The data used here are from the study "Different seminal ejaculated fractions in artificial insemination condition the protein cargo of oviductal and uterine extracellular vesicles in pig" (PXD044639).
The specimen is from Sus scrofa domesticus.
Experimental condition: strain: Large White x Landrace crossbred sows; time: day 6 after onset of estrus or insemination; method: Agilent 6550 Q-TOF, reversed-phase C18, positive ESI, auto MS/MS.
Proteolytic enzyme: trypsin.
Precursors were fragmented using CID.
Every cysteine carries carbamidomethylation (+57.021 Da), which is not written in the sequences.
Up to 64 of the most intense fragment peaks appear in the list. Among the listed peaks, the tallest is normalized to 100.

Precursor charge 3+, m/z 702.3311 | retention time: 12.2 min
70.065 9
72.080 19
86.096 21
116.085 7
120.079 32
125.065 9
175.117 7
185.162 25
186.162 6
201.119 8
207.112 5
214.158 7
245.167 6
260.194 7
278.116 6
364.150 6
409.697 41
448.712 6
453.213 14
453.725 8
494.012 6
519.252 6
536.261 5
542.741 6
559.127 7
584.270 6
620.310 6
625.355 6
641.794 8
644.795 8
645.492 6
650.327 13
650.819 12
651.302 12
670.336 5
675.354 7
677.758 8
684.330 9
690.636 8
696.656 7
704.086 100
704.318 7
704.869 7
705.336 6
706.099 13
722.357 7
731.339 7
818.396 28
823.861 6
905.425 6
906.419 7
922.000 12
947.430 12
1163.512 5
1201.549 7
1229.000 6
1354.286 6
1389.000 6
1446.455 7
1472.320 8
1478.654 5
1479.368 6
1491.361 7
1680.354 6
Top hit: VISDSHGDIFESPTTSEQR - high
PTMs: none; Calculated monoisotopic mass: 2103.9709 Da; Precursor error: +0.3 ppm; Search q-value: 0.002; Protein's organism: Sus scrofa; Residues whose order the peaks leave open: V1-G7, D8-F10, P13-T14, S16-Q18
Fragment assignments:
Imm-P: 70.065
Imm-V: 72.080
Imm-L/I: 86.096
Imm-F: 120.079
y1: 175.117
a2: 185.162
int FES: 364.150
y7^2: 409.697
y8^2: 453.213
b9-18^2: 453.725
y4: 519.252
b10^2: 536.261
y5: 620.310
parent-17^3: 696.656
y6-17: 704.318
y12^2: 705.336
y7: 818.396
y8: 905.425
b9-18: 906.419
y10-18: 1163.512